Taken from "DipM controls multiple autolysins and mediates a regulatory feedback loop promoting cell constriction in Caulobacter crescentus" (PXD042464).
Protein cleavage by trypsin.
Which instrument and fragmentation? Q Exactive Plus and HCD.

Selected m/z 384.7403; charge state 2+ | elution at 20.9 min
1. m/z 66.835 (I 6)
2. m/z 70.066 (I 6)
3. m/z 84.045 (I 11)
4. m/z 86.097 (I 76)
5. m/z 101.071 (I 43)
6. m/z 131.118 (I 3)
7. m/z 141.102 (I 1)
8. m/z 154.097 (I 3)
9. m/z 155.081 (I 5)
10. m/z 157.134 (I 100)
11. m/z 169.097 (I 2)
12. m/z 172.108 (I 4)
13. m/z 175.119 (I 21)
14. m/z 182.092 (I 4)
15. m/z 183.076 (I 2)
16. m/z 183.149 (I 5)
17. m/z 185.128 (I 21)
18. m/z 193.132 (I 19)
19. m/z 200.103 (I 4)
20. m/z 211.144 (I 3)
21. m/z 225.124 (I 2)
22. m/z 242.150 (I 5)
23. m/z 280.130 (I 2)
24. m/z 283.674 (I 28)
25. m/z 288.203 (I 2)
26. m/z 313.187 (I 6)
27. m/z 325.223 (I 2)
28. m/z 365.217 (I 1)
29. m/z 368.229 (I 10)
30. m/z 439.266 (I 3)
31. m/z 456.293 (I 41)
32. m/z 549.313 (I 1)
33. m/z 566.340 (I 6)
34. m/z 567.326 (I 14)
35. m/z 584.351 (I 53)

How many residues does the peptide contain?
7 amino acid residues.

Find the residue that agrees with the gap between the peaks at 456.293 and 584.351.
Difference 128.058, in line with glutamine (Q) (residue mass 128.059).

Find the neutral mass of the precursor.
Computed: 767.466 Da. Method: (m/z − 1.00728) × 2.

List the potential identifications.
ALQAPIR (confident)

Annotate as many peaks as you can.
immonium P 70.066, immonium Q-NH3 84.045, immonium L/I 86.097, immonium Q 101.071, internal AP-CO 141.102, a2 157.134, internal AP 169.097, internal QA-CO 172.108, y1 175.119, internal PI-CO 183.149, b2 185.128, internal QA 200.103, internal PI 211.144, internal LQ 242.150, y2 288.203, b3 313.187, y3-NH3 368.229, y4-NH3 439.266, y4 456.293, y5-NH3 567.326, y5 584.351

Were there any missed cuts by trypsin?
No.

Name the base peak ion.
m/z 157.134 is a2: the first 2 residues (AL), charge 1+, minus CO.